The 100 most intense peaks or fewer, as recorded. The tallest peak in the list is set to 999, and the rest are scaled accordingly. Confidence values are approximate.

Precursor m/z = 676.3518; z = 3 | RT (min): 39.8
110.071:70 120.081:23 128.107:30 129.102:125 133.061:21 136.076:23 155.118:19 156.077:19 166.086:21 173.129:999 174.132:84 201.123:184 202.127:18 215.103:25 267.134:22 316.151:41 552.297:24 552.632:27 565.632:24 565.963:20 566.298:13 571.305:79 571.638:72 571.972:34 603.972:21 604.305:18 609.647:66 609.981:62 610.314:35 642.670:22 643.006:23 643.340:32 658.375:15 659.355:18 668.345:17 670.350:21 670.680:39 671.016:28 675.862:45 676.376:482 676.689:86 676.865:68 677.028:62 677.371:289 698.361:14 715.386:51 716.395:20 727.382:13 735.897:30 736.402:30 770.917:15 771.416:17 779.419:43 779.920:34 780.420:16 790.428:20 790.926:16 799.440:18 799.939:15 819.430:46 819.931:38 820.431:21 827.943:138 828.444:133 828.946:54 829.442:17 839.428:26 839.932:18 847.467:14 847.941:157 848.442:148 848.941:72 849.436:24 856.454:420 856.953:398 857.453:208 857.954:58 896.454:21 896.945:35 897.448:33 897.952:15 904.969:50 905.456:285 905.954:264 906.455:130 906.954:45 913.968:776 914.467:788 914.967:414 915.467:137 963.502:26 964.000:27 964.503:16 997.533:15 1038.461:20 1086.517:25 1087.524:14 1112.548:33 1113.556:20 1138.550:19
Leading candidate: TVDGPSGKLWRDGRGALQN 99%
Chemical formula: C86H139N29O28
Error: -0.4 ppm
Intensity explained: 78%
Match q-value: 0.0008
Protein: Glyceraldehyde-3-phosphate dehydrogenase (GAPDH, P04406)
Position in protein: 187-205
Precursor neutral mass: 2026.034 Da
Peak annotations: 133.061 (y1) | 173.129 (a2) | 174.132 (a2 iso1) | 201.123 (b2) | 202.127 (b2 iso1) | 215.103 (internal VD) | 316.151 (b3) | 571.305 (y16+++) | 571.638 (y16+++ iso1) | 571.972 (y16+++ iso2) | 609.647 (y17+++) | 609.981 (y17+++ iso1) | 610.314 (y17+++ iso2) | 642.670 (y18+++) | 643.006 (y18+++ iso1) | 643.340 (y11++) | 670.350 (prec-H2O+++) | 670.680 (prec-NH3+++) | 671.016 (prec-NH3+++ iso1) | 698.361 (y7-NH3) | 715.386 (y7) | 716.395 (y7 iso1) | 727.382 (y13-NH3++) | 735.897 (y13++) | 736.402 (y13++ iso1) | 779.419 (y14++) | 779.920 (y14++ iso1) | 780.420 (y14++ iso2) | 819.430 (y15-NH3++) | 819.931 (y15-NH3++ iso1) | 820.431 (y15-NH3++ iso2) | 827.943 (y15++) | 828.444 (y15++ iso1) | 828.946 (y15++ iso2) | 829.442 (y15++ iso3) | 847.941 (y16-NH3++) | 848.442 (y16-NH3++ iso1) | 848.941 (y16-NH3++ iso2) | 849.436 (y16-NH3++ iso3) | 856.454 (y16++) | 856.953 (y16++ iso1) | 857.453 (y16++ iso2) | 857.954 (y16++ iso3) | 904.969 (y17-H2O++) | 905.456 (y17-NH3++) | 905.954 (y17-NH3++ iso1) | 906.455 (y17-NH3++ iso2) | 906.954 (y17-NH3++ iso3) | 913.968 (y17++) | 914.467 (y17++ iso1) | 914.967 (y17++ iso2) | 915.467 (y17++ iso3) | 963.502 (y18++) | 964.000 (y18++ iso1) | 964.503 (y18++ iso2)

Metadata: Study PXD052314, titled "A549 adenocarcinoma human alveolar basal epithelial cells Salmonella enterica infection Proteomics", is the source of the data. The study covers Escherichia coli and Homo sapiens. The sample: strain: A549; material: cells. Peptides analyzed as is, no protease digest. Mass spectrometer Orbitrap Exploris 480, fragmentation HCD.